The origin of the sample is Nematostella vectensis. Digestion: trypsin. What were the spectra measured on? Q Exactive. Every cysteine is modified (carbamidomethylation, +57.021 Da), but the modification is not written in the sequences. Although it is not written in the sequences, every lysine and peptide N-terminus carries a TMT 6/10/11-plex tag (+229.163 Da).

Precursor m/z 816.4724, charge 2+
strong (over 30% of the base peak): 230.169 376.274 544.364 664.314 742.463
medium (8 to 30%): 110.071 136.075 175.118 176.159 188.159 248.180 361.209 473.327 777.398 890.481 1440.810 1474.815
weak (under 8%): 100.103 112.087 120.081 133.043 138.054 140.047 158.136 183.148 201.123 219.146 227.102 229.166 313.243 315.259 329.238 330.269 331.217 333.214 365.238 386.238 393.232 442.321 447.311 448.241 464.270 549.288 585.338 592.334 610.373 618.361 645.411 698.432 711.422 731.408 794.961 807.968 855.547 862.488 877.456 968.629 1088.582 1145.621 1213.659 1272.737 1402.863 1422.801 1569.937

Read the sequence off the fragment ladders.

The precursor ion (m/z 816.4724, charge 2+) has a neutral mass of 1630.930 Da.

y series read C-terminus first; origin at water plus a proton (19.018):
y1 376.274: +357.256 = K(+229.16)
y2 447.311: +71.037 = A
y3 544.364: +97.053 = P
y4 645.411: +101.047 = T
y5 742.463: +97.052 = P
y6 855.547: +113.084 = L/I
y7 968.629: +113.082 = L/I
Taking the last y ion from MH+ leaves 663.31 = an unread stretch

Series: b; read from: N-terminus; start: a proton (1.007):
b1 361.209: +360.202 = M with the terminal +229.16
b2 448.241: +87.032 = S
b3 549.288: +101.047 = T
b4 664.314: +115.026 = D
b5 777.398: +113.084 = L/I
b6 890.481: +113.083 = L/I
b8 1088.582: +198.101 = a gap that could be P + T
Step from the final b ion to the whole peptide (MH+ - H2O): 525.34 = an unread stretch

The matching peptide is MSTDLLPTPAK; 1630.937 Da is its calculated mass. These steps cannot tell L from I.

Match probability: 0.99
Explained peaks:
* 376.274 = y1
* 447.311 = y2
* 544.364 = y3
* 645.411 = y4
* 742.463 = y5
* 855.547 = y6
* 968.629 = y7
* 361.209 = b1
* 448.241 = b2
* 549.288 = b3
* 664.314 = b4
* 777.398 = b5
* 890.481 = b6
* 1088.582 = b8
* 333.214 = a1
* 862.488 = a6
* 230.169 = tag ion